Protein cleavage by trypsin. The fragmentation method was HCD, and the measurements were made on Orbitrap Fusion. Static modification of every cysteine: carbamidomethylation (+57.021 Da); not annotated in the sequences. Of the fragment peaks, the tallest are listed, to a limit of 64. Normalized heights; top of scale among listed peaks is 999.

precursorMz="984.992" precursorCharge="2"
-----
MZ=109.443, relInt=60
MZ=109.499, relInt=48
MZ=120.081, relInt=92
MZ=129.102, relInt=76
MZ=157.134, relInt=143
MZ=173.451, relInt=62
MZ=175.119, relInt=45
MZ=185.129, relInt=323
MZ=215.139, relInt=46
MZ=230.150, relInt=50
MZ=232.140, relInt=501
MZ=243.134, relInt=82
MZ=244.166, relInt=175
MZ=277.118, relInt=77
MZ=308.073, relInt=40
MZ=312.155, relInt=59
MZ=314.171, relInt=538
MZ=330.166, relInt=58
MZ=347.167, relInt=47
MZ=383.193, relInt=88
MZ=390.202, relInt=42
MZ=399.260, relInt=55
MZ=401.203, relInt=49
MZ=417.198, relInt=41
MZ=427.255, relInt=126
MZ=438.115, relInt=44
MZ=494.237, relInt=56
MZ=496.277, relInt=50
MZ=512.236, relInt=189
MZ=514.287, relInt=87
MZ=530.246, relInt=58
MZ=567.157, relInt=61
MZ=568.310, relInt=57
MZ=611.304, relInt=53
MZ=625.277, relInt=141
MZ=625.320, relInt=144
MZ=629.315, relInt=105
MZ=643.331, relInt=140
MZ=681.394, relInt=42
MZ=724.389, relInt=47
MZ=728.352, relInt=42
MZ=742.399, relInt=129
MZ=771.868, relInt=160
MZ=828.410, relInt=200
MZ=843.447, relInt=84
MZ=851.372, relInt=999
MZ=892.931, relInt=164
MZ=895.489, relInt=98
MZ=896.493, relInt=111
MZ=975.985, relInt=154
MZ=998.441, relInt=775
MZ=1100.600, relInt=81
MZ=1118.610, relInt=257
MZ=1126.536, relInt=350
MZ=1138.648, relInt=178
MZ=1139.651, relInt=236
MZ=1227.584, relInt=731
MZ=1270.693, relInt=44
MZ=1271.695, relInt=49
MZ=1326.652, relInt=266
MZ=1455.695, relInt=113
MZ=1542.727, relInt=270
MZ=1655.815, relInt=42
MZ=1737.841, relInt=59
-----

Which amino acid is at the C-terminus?
Arginine [R].

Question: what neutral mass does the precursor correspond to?
Evaluating 2 × (m/z − 1.00728) gives 1967.969 Da.

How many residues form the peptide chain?
Peptide length = 17 residues.

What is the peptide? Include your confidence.
  ALEISEVTKFPEMFDGR [99%]

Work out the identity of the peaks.
175.119: y1+
232.140: y2+
347.167: y3+
494.237: y4+
625.277: y5+
851.372: y7+
998.441: y8+
1126.536: y9+
1227.584: y10+
1326.652: y11+
1455.695: y12+
728.352: y12++
1542.727: y13+
771.868: y13++
1655.815: y14+
828.410: y14++
892.931: y15++
185.129: b2+
314.171: b3+
427.255: b4+
514.287: b5+
643.331: b6+
742.399: b7+
843.447: b8+
1118.610: b10+
1737.841: b15+
496.277: b5-H2O+
625.320: b6-H2O+
724.389: b7-H2O+
1100.600: b10-H2O+
157.134: a2+
399.260: a4+
975.985: precursor-H2O++
215.139: int LE-CO
230.150: int TK
243.134: int LE
312.155: int EIS-H2O
330.166: int EIS
417.198: int SEVT
120.081: imm(F)

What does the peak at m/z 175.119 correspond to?
m/z 175.119: y1+, the last residue (R), charge 1+.